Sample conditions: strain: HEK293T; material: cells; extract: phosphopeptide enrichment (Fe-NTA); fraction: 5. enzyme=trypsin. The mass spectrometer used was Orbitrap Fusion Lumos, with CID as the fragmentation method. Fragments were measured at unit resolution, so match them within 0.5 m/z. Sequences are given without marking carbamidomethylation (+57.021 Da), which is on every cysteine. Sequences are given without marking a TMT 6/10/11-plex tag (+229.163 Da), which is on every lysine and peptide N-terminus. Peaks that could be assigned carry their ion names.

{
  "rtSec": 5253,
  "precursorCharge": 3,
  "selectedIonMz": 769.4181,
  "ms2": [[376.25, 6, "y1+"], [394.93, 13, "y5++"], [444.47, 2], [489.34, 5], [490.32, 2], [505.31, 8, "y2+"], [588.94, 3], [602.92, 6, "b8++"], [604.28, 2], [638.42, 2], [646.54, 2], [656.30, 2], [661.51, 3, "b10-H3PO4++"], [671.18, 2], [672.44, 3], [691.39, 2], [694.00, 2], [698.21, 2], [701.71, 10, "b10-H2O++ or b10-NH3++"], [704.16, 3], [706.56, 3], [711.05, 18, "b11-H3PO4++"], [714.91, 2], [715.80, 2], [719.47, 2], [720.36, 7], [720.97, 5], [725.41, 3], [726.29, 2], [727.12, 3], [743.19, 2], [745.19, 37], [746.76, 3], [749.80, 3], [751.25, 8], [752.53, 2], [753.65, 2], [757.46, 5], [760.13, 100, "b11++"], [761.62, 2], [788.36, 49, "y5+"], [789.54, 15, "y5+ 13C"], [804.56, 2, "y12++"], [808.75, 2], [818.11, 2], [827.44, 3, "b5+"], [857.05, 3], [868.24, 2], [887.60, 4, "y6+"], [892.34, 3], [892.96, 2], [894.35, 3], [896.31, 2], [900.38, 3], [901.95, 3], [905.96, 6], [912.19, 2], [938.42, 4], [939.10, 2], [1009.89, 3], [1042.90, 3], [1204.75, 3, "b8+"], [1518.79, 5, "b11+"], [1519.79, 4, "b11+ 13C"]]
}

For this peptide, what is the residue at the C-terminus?
Lysine, K.

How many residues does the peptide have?
It contains 16 residues.

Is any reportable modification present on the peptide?
Yes. Modification list: phosphorylation on S6.

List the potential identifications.
NEIIQS[+79.9663]PISQVPSVEK
Confidence: near certain
Competing matches: none close

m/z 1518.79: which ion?
Identity of m/z 1518.79: b11+ - the first 11 residues (NEIIQSPISQV), charge 1+.

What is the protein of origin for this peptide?
Zinc finger FYVE domain-containing protein 16 (ZFYVE16, Q7Z3T8), residues 934 to 949.

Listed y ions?
y1, y2, y5, y6 and y12.